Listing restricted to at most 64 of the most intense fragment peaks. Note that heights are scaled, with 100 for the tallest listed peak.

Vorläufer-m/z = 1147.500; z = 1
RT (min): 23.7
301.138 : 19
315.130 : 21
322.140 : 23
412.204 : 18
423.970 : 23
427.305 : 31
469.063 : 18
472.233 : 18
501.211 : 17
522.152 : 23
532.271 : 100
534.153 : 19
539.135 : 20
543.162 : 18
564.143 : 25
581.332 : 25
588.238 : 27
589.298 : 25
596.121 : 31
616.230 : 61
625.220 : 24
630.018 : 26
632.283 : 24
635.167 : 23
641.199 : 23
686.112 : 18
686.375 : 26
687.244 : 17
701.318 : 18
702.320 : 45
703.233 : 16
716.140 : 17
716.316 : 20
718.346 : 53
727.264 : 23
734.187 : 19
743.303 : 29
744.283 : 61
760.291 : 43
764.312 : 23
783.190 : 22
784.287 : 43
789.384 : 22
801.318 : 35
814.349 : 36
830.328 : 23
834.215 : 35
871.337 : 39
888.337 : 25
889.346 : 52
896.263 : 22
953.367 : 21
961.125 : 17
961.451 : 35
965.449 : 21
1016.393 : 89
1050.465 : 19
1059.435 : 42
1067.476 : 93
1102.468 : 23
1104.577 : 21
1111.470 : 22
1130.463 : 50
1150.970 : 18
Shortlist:
1) GEDGAWQGSQL: 99%
Explained intensity: 35%
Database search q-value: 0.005
Protein's organism: Homo sapiens
Residues the ladder does not order: G1-E2, D3-G4
Peak labels: y5 at 532.271; y6 at 718.346; y7 at 789.384; y9 at 961.451; b6 at 616.230; b7 at 744.283; b8 at 801.318; b9 at 888.337; b10 at 1016.393; y6-NH3 at 701.318; b7-NH3 at 727.264; b8-NH3 at 784.287; b9-NH3 at 871.337; a6 at 588.238; parent-NH3 at 1130.463

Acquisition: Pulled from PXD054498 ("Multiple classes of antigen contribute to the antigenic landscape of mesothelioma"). The biological source of the sample is Homo sapiens. Pleural effusion cells lysed; HLA class I complexes immunoprecipitated with W6/32 on Protein A resin, eluted with 10% acetic acid, filtered through a 5 kDa cutoff; Evosep One Whisper 20 SPD, timsTOF Pro 2 DDA with iRT peptides. The sample: material: pleural effusion cells; clinical group: epithelioid malignant pleural mesothelioma; extract: HLA class I peptides (W6/32 immunoprecipitation). The spectra come from peptides that were not subjected to protease digestion. Instrument of acquisition: Bruker Daltonics timsTOF series.